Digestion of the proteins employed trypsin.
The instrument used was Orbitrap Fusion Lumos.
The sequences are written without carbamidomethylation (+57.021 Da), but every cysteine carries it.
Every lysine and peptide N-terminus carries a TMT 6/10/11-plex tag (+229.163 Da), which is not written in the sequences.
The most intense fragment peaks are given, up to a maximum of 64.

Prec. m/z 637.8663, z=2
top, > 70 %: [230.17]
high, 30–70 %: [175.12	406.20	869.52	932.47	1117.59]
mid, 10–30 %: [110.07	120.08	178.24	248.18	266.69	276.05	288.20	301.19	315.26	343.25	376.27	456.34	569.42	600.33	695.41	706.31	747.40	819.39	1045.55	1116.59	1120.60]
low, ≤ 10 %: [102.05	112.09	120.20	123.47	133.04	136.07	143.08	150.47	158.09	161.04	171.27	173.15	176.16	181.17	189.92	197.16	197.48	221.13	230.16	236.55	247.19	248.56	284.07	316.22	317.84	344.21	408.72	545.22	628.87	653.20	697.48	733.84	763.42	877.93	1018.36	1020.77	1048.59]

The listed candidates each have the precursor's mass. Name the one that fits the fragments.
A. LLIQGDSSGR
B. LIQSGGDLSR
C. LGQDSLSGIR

LLIQGDSSGR, labeled A.

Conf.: 99%
Annotation: 112.09 (imm(R-NH3)) | 158.09 (y1-NH3) | 175.12 (y1) | 230.17 (cleaved tag) | 315.26 (a1) | 343.25 (b1) | 406.20 (y4) | 456.34 (b2) | 569.42 (b3) | 706.31 (y7) | 819.39 (y8) | 869.52 (b6) | 932.47 (y9)